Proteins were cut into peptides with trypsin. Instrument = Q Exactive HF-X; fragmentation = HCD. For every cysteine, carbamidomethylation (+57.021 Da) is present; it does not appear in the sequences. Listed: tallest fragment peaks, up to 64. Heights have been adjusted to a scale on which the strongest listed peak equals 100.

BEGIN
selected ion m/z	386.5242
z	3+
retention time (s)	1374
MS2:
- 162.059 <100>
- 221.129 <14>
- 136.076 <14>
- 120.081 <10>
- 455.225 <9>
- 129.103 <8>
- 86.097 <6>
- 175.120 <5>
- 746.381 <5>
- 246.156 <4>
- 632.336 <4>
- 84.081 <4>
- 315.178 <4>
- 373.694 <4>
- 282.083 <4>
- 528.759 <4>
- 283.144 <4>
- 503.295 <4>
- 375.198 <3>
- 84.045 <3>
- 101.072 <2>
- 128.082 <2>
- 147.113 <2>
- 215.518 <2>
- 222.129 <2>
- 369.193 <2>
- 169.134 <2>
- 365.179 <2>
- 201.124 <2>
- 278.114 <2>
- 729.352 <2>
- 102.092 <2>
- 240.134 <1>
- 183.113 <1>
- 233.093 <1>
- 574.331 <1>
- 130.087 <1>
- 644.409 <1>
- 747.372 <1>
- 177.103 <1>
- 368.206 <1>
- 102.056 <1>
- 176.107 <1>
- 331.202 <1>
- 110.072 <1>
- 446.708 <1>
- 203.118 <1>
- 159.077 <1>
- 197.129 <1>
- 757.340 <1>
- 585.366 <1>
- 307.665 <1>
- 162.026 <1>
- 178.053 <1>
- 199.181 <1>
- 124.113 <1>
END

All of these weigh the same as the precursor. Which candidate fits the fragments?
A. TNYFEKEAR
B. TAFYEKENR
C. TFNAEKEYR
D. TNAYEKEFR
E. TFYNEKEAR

(E)
Matching the b and y ions to the spectrum gives 6 for A, 2 for B, 3 for C, 2 for D and 9 for E.

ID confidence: almost certain
Fragment annotation:
- a2, 221.129
- imm Y, 136.076
- imm F, 120.081
- y7²⁺, 455.225
- y1, 175.120
- y6, 746.381
- y2, 246.156
- y5, 632.336
- imm K-NH3, 84.081
- y6²⁺, 373.694
- y8²⁺, 528.759
- y4, 503.295
- y3, 375.198
- imm E-H2O, 84.045
- y6-NH3²⁺, 365.179
- y6-NH3, 729.352
- imm E, 102.056
- y7-NH3²⁺, 446.708
- y5-H2O²⁺, 307.665